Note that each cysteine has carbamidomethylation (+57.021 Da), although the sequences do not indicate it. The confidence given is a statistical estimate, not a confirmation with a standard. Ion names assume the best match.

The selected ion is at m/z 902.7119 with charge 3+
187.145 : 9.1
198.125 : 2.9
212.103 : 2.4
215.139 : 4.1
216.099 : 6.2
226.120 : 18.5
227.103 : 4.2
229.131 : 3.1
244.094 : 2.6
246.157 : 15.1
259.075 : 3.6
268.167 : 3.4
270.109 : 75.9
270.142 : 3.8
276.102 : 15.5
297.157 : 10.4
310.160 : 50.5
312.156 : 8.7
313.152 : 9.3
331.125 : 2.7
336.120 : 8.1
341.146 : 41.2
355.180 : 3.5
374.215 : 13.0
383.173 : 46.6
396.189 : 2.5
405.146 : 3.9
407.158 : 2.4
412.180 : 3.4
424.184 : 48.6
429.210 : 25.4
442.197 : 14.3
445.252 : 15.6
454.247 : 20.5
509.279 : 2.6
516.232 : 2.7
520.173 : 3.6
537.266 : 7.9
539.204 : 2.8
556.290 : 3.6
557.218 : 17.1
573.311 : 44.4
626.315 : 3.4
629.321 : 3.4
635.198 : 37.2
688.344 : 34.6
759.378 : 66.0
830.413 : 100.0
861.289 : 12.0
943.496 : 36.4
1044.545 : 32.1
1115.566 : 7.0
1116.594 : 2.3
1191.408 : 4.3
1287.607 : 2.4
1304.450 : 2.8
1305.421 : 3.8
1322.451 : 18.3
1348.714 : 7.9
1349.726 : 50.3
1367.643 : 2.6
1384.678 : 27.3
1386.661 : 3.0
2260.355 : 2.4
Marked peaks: 830.41 = y(8)+, 270.11 = int(PGD), 759.38 = y(7)+, 573.31 = y(5)+, 341.15 = b(3)-CH4SO+, 635.20 = b(5)+, 943.50 = y(9)+, 688.34 = y(6)+, 1044.55 = y(10)+, 1384.68 = y(14)+, 1322.45 = b(11)+, 557.22 = int(PENTD), 445.25 = y(4)+, 276.10 = b(2)+, 246.16 = y(2)+, 442.20 = int(PENT), 374.22 = y(3)+, 861.29 = b(7)+, 187.15 = int(TL-CO), 1115.57 = y(11)+, 216.10 = int(NT), 1191.41 = b(10)+, 227.10 = int(PE), 215.14 = int(TL), 405.15 = b(3)+, 1305.42 = b(11)-NH3+, 259.08 = b(2)-NH3+, 520.17 = b(4)+, 556.29 = y(5)-NH3+, 229.13 = y(2)-NH3+, 1304.45 = b(11)-H2O+, 331.13 = int(NTD), 244.09 = int(EN), 1367.64 = y(14)-NH3+, 212.10 = b(2)-CH4SO+
Proposed peptide: M(+15.99)QEDDPENTDMPGDATLAADQAQAR
Confidence: 99%
Not ruled out: nothing close
Elemental formula: C106H168N32O47S2
Precursor error: -1.6 ppm
Explained intensity: 66%
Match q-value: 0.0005
Order not fixed by the main ion series: M1-Q2, P6-E7, N8-D10, P12-D14, A24-R25

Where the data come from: The sample analysed here came from Sordaria macrospora. Conditions of this sample: material: mycelium, biotin affinity-enriched proteins; medium: Biomalt maize medium. Enzyme: trypsin. Spectra were acquired on Q Exactive HF. Where isotope peaks gave a fragment's charge, it was converted to its singly charged m/z.